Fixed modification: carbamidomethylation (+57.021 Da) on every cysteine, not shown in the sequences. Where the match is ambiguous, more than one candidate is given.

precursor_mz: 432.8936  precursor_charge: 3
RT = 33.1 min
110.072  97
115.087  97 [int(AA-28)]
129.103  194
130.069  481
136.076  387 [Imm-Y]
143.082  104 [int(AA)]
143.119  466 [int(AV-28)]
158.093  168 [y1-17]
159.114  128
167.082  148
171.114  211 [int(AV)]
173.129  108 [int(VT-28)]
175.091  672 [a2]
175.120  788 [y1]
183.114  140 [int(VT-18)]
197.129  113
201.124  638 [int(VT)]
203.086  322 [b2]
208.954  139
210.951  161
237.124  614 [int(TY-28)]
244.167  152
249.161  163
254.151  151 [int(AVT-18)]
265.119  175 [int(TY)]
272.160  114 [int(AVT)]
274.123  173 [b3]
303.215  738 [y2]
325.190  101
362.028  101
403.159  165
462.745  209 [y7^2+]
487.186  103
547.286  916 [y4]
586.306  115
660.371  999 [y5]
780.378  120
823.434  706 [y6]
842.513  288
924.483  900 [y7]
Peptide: MAAVTYIDEKR - high
Modified residues: none | Elemental formula: C56H93N15O18S | Precursor mass error: +3.5 ppm | Share of listed intensity explained: 78% | Protein match: Serine/threonine-protein kinase PLK1 (PLK1, P53350) | Organism: Homo sapiens | Precursor neutral mass: 1295.659 Da | Order not shown by the fragments: M1-A2, D8-E9

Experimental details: The sample derives from Homo sapiens. Precursors were fragmented using HCD.